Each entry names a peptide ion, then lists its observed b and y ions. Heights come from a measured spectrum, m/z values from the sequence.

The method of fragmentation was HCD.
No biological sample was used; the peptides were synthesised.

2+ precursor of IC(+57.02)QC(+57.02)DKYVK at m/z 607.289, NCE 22
{1100.486, 5%} y8;{1067.465, 56%} b8;
{968.396, 13%} b7;{940.456, 65%} y7;
{812.397, 20%} y6;{805.333, 6%} b6;
{677.238, 35%} b5;{652.366, 6%} y5;
{562.211, 4%} b4;{550.747, 100%} y8++;
{537.340, 43%} y4;{534.236, 12%} b8++;
{484.702, 5%} b7++;{470.731, 10%} y7++;
{409.245, 11%} y3;{402.181, 6%} b3;
{274.122, 43%} b2;{246.181, 14%} y2;
{147.113, 46%} y1

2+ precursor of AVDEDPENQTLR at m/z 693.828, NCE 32
{1216.544, 22%} y10;{1101.517, 8%} y9;
{972.474, 16%} y8;{857.448, 100%} y7;
{760.395, 6%} y6;{631.352, 12%} y5;
{530.209, 4%} b5;{517.309, 4%} y4;
{486.741, 3%} y8++;{429.227, 20%} y7++;
{415.182, 3%} b4;{389.251, 6%} y3;
{288.203, 3%} y2;{286.140, 19%} b3;
{175.119, 7%} y1;{171.113, 24%} b2

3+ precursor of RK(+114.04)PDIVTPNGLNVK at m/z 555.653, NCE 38
{924.526, 8%} b7;{823.478, 23%} b6;
{741.425, 3%} y7;{724.410, 69%} b5;
{710.389, 5%} b12++;{611.326, 100%} b4;
{568.315, 15%} b9++;{530.330, 30%} y5;
{473.308, 6%} y4;{462.767, 5%} b7++;
{399.246, 9%} b2;{362.709, 7%} b5++;
{360.224, 11%} y3;{306.167, 4%} b4++;
{246.181, 4%} y2;{147.113, 11%} y1

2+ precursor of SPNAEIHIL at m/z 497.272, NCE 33
{906.504, 3%} y8;{862.442, 2%} b8;
{809.452, 60%} y7;{749.358, 37%} b7;
{695.409, 44%} y6;{624.372, 22%} y5;
{612.299, 42%} b6;{499.215, 42%} b5;
{495.329, 35%} y4;{453.756, 89%} y8++;
{431.725, 5%} b8++;{405.229, 1%} y7++;
{382.245, 100%} y3;{375.182, 69%} b7++;
{370.172, 17%} b4;{299.135, 16%} b3;
{245.186, 43%} y2;{185.092, 68%} b2;
{132.102, 17%} y1

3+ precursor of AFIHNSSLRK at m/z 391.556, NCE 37
{841.464, 20%} y7;{704.405, 100%} y6;
{590.362, 41%} y5;{503.330, 16%} y4;
{477.778, 5%} y8++;{421.236, 84%} y7++;
{416.298, 11%} y3;{352.706, 2%} y6++;
{303.214, 9%} y2;{219.113, 16%} b2;
{147.113, 7%} y1

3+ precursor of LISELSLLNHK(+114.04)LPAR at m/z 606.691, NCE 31
{1262.733, 1%} y10;{1062.617, 4%} y8;
{949.533, 6%} y7;{852.991, 8%} y14++;
{835.490, 4%} y6;{796.449, 100%} y13++;
{752.933, 8%} y12++;{698.431, 5%} y5;
{688.412, 12%} y11++;{631.870, 12%} y10++;
{588.354, 3%} y9++;{531.812, 2%} y8++;
{475.270, 1%} y7++;{456.293, 4%} y4;
{443.250, 1%} b4;{343.209, 8%} y3;
{314.207, 1%} b3;{227.175, 11%} b2;
{175.119, 2%} y1

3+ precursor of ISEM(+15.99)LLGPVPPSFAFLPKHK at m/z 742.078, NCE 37
{1268.715, 48%} y11;{1171.662, 37%} y10;
{1074.609, 15%} y9;{987.577, 13%} y8;
{956.512, 3%} b9;{840.509, 15%} y7;
{769.472, 13%} y6;{760.391, 41%} b7;
{703.370, 8%} b6;{634.861, 100%} y11++;
{622.404, 17%} y5;{590.285, 16%} b5;
{586.335, 19%} y10++;{509.319, 63%} y4;
{477.201, 33%} b4;{412.267, 4%} y3;
{330.166, 10%} b3;{284.172, 43%} y2;
{201.123, 10%} b2;{147.113, 13%} y1